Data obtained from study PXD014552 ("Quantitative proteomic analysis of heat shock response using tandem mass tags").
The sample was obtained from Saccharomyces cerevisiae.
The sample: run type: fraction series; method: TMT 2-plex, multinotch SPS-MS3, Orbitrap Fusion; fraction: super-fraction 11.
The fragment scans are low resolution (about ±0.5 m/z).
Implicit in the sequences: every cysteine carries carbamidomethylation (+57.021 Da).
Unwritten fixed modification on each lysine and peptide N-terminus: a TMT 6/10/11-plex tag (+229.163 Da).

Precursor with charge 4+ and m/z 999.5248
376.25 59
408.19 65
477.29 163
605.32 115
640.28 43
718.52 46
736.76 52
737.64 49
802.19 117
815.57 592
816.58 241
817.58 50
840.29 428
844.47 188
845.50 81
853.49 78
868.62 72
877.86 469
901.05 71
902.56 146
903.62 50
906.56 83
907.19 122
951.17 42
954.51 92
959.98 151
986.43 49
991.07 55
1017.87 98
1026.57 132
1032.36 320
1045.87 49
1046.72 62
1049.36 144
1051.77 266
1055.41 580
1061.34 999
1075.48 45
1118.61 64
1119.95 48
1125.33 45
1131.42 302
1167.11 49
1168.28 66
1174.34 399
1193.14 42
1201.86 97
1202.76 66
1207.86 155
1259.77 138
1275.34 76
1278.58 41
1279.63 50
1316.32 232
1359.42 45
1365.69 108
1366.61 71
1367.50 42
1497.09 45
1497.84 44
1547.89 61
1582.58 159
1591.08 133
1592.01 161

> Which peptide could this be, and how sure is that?
* SLWLDKRDTNTESVNNANISCDTSPLQTK - 99%

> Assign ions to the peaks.
376.25 y1, 408.19 y5++, 477.29 y2, 605.32 y3, 718.52 y4, 815.57 y5, 816.58 y5 iso1, 844.47 b5, 845.50 b5 iso1, 877.86 b19+++, 902.56 y6, 903.62 y6 iso1, 906.56 b20+++, 959.98 b12++ or b21+++, 1061.34 b24+++, 1118.61 y8, 1167.11 b16++, 1193.14 b17-H2O++, 1278.58 y9, 1359.42 b20++, 1365.69 y10, 1366.61 y10 iso1, 1591.08 b24++

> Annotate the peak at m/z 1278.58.
At m/z 1278.58 the ion is y9, which denotes the last 9 residues (CDTSPLQTK), charge 1+.